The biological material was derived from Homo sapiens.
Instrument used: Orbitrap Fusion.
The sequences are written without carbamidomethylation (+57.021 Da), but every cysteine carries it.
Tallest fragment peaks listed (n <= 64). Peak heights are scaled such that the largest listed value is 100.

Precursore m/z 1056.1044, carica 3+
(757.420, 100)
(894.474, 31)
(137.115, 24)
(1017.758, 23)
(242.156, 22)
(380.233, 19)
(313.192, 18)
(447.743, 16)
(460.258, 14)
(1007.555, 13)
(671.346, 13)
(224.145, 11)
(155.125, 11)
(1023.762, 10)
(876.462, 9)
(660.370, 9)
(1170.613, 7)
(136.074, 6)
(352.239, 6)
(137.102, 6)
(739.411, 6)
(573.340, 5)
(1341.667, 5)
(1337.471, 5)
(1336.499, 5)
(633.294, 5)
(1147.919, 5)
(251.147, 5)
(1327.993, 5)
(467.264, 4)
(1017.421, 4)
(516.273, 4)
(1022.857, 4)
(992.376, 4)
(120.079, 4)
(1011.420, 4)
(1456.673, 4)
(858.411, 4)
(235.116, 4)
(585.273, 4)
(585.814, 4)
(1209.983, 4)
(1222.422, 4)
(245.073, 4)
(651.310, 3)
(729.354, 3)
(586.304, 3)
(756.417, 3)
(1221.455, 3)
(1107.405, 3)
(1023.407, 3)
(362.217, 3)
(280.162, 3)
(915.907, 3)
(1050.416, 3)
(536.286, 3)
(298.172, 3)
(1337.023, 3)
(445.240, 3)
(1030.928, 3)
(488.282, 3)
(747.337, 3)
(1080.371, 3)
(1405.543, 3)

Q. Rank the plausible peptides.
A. K(+8)SGVSS(ph)DNEDDDDEEDGNYLHPSLFASK(+8) (strong); alternatively K(+8)SGVS(ph)SDNEDDDDEEDGNYLHPSLFASK(+8) (very weak)
The doubt is over which residue is modified.

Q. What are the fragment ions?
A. {"757.420": "y7", "894.474": "y8", "137.115": "y1-H2O", "242.156": "y2", "380.233": "b4", "313.192": "y3", "447.743": "y8^2", "460.258": "y4", "1007.555": "y9", "671.346": "y12^2", "224.145": "b2", "155.125": "y1", "876.462": "y8-H2O", "660.370": "y6", "1170.613": "y10", "136.074": "Imm-Y", "352.239": "a4", "739.411": "y7-H2O", "573.340": "y5", "1341.667": "y12", "251.147": "int(LH)", "467.264": "b5", "516.273": "int(PSLFA)", "992.376": "b9", "120.079": "Imm-F", "235.116": "int(HP)", "585.814": "y10^2", "1222.422": "b11", "245.073": "int(ED)", "651.310": "b7-H3PO4", "1107.405": "b10", "362.217": "b4-H2O", "280.162": "int(PSL-H2O)", "1050.416": "p-NH3^3", "536.286": "b6-H3PO4", "298.172": "int(PSL)", "445.240": "int(PSLF)"}

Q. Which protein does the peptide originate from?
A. Splicing factor, suppressor of white-apricot homolog (SFSWAP, Q12872), residues 278 to 305.

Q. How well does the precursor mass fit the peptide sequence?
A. Theoretical m/z = 1056.1042, thus error = +0.2 ppm.